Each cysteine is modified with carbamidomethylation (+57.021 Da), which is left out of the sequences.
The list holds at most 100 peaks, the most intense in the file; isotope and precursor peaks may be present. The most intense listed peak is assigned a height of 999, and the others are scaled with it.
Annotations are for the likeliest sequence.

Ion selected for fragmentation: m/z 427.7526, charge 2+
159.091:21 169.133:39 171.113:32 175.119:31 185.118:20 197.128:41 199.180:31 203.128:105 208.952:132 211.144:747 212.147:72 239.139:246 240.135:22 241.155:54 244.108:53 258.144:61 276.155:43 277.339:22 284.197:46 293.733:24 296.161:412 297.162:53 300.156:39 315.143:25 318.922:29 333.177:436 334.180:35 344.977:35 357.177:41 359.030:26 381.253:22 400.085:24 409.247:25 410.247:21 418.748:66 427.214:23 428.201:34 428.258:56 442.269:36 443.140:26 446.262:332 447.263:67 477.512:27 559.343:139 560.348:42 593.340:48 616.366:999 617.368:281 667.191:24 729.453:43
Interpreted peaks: 276.155 -> y2, 333.177 -> y3, 446.262 -> y4, 559.343 -> y5, 616.366 -> y6, 729.453 -> y7, 239.139 -> b2, 296.161 -> b3, 409.247 -> b4, 258.144 -> y2-H2O, 211.144 -> a2, 418.748 -> precursor-H2O^2, 171.113 -> LG internal, 284.197 -> LGL internal, 300.156 -> IGE internal, 212.147 -> a2 M+1, 297.162 -> b3 M+1, 334.180 -> y3 M+1, 447.263 -> y4 M+1, 560.348 -> y5 M+1, 617.368 -> y6 M+1
Shortlist:
1. [Formyl]-PLGLIGEK (90%)
PTMs: formylation on the N-terminus | Calculated monoisotopic mass: 853.4909 Da | Mass error: -0.3 ppm | Explained intensity: 79% | Bond coverage: 6 of 7 | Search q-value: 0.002 | From protein: Large ribosomal subunit protein uL3 (rplC, O66431) | Position in protein: 2-9 | Organism: Aquifex aeolicus | Stretches of unproven order: E7-K8

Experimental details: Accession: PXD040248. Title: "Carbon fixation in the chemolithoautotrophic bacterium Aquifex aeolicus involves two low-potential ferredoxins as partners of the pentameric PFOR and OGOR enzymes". Biological source: Aquifex aeolicus. The digest was prepared with trypsin. Mass spectrometer Q Exactive, fragmentation HCD.